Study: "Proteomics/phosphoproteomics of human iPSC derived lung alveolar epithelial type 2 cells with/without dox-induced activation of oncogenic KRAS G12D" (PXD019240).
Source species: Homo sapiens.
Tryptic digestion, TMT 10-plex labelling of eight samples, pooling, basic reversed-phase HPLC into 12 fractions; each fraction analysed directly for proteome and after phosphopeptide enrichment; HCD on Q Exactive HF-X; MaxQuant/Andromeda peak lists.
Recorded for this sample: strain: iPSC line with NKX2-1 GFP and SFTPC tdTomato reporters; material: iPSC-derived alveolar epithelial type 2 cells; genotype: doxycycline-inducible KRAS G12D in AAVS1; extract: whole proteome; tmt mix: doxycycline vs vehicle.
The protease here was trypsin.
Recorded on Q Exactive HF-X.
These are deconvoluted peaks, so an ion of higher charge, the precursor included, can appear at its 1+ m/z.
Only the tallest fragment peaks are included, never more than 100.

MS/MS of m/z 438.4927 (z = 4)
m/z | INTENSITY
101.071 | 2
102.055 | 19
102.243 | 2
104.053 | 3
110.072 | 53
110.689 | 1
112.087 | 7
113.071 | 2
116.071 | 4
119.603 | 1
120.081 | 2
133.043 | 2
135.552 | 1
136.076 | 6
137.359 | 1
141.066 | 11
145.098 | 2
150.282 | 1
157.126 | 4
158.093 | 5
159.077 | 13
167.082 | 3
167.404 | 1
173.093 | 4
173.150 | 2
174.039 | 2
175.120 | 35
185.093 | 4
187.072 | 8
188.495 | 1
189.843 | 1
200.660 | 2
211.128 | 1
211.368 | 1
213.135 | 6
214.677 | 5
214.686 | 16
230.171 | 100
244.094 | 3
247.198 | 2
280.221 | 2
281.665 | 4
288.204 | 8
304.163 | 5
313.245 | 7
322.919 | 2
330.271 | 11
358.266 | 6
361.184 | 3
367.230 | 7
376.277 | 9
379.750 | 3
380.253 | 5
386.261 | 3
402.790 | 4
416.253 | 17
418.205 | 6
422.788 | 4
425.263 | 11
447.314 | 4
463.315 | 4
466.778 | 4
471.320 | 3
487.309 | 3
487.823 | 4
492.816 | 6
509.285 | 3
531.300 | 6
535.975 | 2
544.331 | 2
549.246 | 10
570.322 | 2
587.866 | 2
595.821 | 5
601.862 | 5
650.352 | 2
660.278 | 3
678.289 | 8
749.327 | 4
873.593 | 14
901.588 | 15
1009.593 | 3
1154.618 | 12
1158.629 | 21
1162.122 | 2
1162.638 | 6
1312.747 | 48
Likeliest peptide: GEK[TMT6plex]K[TMT6plex]TAEMNER [99%]
Modified residues: a TMT 6/10/11-plex tag on K3 and a TMT 6/10/11-plex tag on K4; Molecular formula: C67[13C]8H129N19[15N]2O24S; Error: -1.8 ppm; Protein match: SWI/SNF-related matrix-associated actin-dependent regulator of chromatin subfamily A member 1 (SMARCA1, P28370); Protein positions: 684-694; Species: Homo sapiens; Order not shown by the fragments: G1-E2
Peak labels: 102.055 immonium E; 104.053 immonium M; 112.087 immonium R-NH3; 158.093 y1-NH3; 159.077 a2; 175.120 y1; 187.072 b2; 230.171 whole tag; 304.163 y2; 418.205 y3; 492.816 b5-H2O++; 544.331 b3; 549.246 y4; 601.862 b7++; 660.278 y5-H2O; 678.289 y5; 749.327 y6; 873.593 a4; 901.588 b4